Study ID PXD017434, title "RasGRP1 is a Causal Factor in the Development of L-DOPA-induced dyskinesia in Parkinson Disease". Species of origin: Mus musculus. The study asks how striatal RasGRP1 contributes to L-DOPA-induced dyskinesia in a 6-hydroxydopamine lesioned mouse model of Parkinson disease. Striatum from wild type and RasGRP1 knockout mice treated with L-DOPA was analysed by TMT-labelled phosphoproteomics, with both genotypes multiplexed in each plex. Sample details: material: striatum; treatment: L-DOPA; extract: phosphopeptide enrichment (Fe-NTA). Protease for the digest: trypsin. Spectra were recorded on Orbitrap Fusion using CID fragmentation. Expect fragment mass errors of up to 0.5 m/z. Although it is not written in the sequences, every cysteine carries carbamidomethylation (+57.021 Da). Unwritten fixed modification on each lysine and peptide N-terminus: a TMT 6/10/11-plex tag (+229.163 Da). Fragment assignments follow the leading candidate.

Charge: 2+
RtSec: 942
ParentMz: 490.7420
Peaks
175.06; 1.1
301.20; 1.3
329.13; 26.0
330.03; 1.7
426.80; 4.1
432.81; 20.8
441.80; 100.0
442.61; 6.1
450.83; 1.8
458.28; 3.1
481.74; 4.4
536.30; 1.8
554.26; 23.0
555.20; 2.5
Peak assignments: y1 at 175.06, y3 at 329.13, b1 at 301.20, b4-H3PO4 at 554.26, prec-H3PO4(2+) at 441.80, prec-H2O(2+) at 481.74, b4-H3PO4 isotope at 555.20
Proposed peptide: APSS(+79.97)PGR
Probability: 0.80
Other possibilities: APS(+79.97)SPGR (prob. 0.15)
Localization is not certain.
Organism: Mus musculus | Neutral mass: 979.469 Da